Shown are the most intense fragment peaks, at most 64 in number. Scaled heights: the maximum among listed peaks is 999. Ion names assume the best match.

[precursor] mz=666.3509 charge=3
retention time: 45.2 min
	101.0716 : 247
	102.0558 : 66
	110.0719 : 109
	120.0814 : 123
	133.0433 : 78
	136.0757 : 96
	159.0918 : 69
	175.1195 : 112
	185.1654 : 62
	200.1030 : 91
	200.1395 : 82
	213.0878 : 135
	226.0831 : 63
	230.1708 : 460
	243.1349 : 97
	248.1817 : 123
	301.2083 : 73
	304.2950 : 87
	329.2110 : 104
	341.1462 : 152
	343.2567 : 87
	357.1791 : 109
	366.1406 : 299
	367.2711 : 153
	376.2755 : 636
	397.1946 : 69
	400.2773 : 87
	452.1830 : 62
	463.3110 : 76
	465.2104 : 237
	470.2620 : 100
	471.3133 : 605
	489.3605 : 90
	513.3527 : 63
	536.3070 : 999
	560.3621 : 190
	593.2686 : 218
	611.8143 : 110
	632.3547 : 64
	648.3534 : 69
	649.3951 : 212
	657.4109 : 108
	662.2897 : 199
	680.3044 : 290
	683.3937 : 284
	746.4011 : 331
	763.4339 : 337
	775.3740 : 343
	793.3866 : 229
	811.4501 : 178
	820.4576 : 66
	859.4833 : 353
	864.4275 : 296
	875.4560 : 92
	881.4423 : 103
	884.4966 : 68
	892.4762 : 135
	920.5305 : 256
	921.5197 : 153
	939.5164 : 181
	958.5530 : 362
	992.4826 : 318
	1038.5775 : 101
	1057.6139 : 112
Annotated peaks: 536.3070: y(2), 376.2755: y(1), 230.1708: intact tag, 775.3740: b(7)-H2O, 763.4339: y(4), 746.4011: y(4)-NH3, 992.4826: b(9), 366.1406: b(3), 864.4275: b(8), 680.3044: b(6), 101.0716: immonium Q, 465.2104: b(4), 793.3866: b(7), 593.2686: b(5), 649.3951: y(3), 662.2897: b(6)-H2O, 892.4762: y(5), 110.0719: immonium H, 357.1791: LEN internal, 470.2620: LENL internal, 243.1349: LE internal, 875.4560: y(5)-NH3, 200.1030: AQ internal, 133.0433: immonium C(cam), 397.1946: b(7) 2+, 102.0558: immonium E
Candidates, best first:
1) (ac)-ADHVQSLAQLENLC(cam)K(tmt) - 0.99
Chemical formula: C82[13C]4H142N23[15N]O28S | Calculated mass: 1996.0251 Da | Error: +2.9 ppm | Intensity explained: 56% | Cleavages seen: 12 of 14 | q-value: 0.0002 | Source protein: Exportin 7 (Xpo7, A0A0G2JWA3) | Residues: 2-16
Probable co-eluting peptide: (tmt)-LQPDQQVVINC(cam)AIIR (3+), giving 175.1195: y(1), 471.3133: b(2), 632.3547: y(5), 683.3937: b(4), 811.4501: b(5), 859.4833: y(7), 939.5164: b(6), 958.5530: y(8), 1038.5775: b(7), 1057.6139: y(9)

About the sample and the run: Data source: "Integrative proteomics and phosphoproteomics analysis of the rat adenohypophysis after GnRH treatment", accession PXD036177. This sample is of Rattus norvegicus origin. Sample details: material: adenohypophysis; multiplexed conditions: negative control and GnRH (gonadorelin) treated. The digest was prepared with trypsin. Mass spectrometer Q Exactive HF, fragmentation HCD.